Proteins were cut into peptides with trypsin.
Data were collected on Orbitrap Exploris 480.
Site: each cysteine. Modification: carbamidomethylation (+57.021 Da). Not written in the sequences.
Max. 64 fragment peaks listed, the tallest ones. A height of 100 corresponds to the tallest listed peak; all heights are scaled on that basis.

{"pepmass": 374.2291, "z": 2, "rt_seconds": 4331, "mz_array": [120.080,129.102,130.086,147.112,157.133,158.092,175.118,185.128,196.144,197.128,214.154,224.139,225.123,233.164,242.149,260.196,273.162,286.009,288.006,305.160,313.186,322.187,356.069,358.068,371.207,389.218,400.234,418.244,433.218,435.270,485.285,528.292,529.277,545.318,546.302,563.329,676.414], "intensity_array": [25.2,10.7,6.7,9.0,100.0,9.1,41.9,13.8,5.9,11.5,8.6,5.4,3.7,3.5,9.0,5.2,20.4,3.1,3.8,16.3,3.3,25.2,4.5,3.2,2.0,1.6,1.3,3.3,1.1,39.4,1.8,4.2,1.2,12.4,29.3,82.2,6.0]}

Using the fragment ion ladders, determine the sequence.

The neutral mass of the precursor (m/z 374.2291, 2+) is 746.444 Da.

y series, C-terminal end first, starting from the mass of water plus a proton (19.018):
y1 175.118: +156.100 = R
y2 322.187: +147.069 = F
y3 435.270: +113.083 = L/I
y ion 563.329: +128.059 = a gap, perhaps Q, or A + G
y ion 676.414: +113.085 = L/I
Remaining mass between the last y ion and MH+: 71.04 = A

b ladder, read from the N-terminal end, beginning with a proton (1.007):
b2 185.128: +184.121 = a gap, perhaps A + L/I
b3 242.149: +57.021 = G
b4 313.186: +71.037 = A
(MH+ - H2O) less the final b ion: 416.25 = a gap, left open

The peptide comes out as ALGALFR, calculated mass 746.444 Da. Telling L from I takes more than these masses.

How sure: 99%
Labelled peaks:
| m/z | ion |
|---|---|
| 120.080 | F immonium |
| 157.133 | a2 |
| 158.092 | y1-NH3 |
| 175.118 | y1 |
| 185.128 | b2 |
| 214.154 | a3 |
| 224.139 | b3-H2O |
| 242.149 | b3 |
| 305.160 | y2-NH3 |
| 313.186 | b4 |
| 322.187 | y2 |
| 389.218 | GALF internal |
| 418.244 | y3-NH3 |
| 435.270 | y3 |
| 546.302 | y5-NH3 |
| 563.329 | y5 |
| 676.414 | y6 |